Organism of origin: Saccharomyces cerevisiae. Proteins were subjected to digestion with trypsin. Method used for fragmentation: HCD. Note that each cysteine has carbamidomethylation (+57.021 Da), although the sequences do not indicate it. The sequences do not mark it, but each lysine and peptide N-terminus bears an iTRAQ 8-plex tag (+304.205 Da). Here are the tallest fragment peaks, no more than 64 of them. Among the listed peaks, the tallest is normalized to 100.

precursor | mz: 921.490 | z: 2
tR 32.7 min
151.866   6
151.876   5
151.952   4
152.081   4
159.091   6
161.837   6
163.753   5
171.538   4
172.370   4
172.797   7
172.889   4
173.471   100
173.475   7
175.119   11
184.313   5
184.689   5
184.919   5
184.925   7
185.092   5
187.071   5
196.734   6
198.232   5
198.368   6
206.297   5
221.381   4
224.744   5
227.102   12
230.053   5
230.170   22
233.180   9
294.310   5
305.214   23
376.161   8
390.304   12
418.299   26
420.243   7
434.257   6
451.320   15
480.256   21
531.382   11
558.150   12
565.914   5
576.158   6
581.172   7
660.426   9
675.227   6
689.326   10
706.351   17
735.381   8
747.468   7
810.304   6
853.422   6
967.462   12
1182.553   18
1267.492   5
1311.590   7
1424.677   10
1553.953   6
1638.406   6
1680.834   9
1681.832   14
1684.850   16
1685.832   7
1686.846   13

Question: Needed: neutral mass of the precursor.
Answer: Neutral mass = 2 × (m/z − 1.00728) = 1840.965 Da.

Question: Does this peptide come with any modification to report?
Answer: No, none to report.

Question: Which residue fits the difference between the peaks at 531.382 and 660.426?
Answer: The gap comes to 129.044. The residue that fits is glutamate (E), residue mass 129.043.

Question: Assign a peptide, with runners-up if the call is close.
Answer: LLETNNFPEFTGR (0.99)

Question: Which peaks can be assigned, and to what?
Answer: {"175.119": "y1", "480.256": "y4", "706.351": "y6", "853.422": "y7", "967.462": "y8", "1182.553": "y10", "1311.590": "y11", "1424.677": "y12", "418.299": "b1", "531.382": "b2", "660.426": "b3", "689.326": "y6-NH3", "390.304": "a1", "376.161": "int. NNF", "305.214": "cleaved tag"}

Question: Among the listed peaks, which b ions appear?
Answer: b1, b2 and b3.

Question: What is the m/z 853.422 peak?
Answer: The ion at m/z 853.422 is y7, corresponding to the last 7 residues (FPEFTGR), charge 1+.

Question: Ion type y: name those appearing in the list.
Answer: y1, y4, y6, y7, y8, y10, y11 and y12.